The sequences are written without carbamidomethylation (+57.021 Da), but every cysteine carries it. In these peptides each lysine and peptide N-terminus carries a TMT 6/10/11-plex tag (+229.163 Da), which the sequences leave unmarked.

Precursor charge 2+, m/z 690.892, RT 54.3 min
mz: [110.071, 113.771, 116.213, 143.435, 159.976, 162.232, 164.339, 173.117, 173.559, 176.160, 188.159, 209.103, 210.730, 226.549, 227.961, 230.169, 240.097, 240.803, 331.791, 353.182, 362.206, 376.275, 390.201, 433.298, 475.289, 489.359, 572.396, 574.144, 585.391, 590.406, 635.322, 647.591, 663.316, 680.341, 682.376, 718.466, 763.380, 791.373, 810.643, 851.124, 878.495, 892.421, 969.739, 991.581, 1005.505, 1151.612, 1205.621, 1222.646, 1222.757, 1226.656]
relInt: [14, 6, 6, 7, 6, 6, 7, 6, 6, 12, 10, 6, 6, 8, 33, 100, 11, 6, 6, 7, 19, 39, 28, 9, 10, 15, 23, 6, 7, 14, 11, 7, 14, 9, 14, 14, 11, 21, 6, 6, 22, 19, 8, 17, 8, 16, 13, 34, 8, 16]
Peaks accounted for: 376.28 is y1 +K, 489.36 is y2 +L, 590.41 is y3 +T, 718.47 is y4 +Q, 878.50 is y5 +C, 991.58 is y6 +L, 390.20 is b1 +C, 663.32 is b3 +LC, 791.37 is b4 +Q, 892.42 is b5 +T, 1005.51 is b6 +L, 572.40 is y3-H2O, 362.21 is a1, 475.29 is a2, 635.32 is a3, 763.38 is a4, 682.38 is parent-NH3²⁺, 230.17 is whole tag
Proposed peptides:
1. CLCQTLK 99%
Modifications: only the fixed ones
Theoretical neutral mass: 1379.7671 Da
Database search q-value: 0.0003
Protein: SD01637p (Paip1, Q7K581)
Position in protein: 421-427
Residues whose order the peaks leave open: none

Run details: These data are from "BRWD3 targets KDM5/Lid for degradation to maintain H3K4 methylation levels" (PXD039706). The biological source of the sample is Drosophila melanogaster. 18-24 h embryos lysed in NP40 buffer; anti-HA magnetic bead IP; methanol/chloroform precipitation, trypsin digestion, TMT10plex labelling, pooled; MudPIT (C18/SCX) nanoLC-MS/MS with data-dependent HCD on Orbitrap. The enzyme used for digestion was trypsin. Setup: Orbitrap Fusion, HCD.